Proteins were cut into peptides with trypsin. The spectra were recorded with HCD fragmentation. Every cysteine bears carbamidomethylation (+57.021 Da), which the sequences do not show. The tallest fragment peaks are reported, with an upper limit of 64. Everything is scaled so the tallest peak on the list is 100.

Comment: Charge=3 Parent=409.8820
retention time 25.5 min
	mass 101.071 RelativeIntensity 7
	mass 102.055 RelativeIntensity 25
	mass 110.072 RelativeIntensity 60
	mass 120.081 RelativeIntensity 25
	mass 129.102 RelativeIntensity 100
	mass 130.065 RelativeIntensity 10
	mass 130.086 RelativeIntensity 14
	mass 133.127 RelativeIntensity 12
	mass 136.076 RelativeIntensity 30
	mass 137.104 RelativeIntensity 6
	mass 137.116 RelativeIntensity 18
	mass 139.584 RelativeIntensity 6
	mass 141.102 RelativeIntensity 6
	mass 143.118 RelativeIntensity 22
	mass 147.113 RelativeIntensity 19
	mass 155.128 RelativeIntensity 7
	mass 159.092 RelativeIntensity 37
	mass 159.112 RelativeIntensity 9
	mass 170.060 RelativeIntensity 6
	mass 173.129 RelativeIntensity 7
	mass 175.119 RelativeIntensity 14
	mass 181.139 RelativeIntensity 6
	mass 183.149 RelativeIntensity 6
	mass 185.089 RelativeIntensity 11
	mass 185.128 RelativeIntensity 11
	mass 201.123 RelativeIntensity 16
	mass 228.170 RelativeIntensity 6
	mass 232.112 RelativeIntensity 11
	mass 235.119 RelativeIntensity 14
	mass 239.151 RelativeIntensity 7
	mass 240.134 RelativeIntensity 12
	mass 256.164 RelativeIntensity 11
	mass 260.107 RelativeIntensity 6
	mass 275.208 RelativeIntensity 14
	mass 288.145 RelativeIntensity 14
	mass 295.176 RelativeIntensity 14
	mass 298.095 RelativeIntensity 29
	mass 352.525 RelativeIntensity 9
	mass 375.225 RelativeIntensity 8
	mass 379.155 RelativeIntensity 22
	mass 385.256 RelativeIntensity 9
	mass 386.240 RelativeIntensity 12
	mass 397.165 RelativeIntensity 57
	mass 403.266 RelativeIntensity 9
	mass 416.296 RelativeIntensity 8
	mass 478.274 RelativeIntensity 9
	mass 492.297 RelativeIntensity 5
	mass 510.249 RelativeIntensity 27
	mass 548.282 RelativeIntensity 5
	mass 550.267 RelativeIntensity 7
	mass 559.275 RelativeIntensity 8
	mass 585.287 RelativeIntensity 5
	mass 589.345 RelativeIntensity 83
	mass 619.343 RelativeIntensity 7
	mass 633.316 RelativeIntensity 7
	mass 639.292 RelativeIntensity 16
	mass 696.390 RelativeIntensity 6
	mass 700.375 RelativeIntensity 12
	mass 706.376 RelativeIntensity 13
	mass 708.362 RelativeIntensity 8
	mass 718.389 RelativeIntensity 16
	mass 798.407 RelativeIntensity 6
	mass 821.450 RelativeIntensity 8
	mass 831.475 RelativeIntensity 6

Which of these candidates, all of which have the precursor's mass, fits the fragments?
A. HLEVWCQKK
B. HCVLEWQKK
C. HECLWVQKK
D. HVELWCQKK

The peptide is HCVLEWQKK (B). Counting the matched b and y ions gives 4 for A, 11 for B, 3 for C and 4 for D.

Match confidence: 99%
What each peak is:
mz,ion
129.102,y1-H2O
589.345,y4
110.072,immonium H
397.165,b3
159.092,immonium W
298.095,b2
510.249,b4
102.055,immonium E
379.155,b3-H2O
147.113,y1
718.389,y5
639.292,b5
130.086,y1-NH3
275.208,y2
295.176,y4++
700.375,y5-H2O
386.240,y3-NH3
232.112,int. CV-CO
403.266,y3
385.256,y3-H2O
101.071,immonium Q
831.475,y6
260.107,int. CV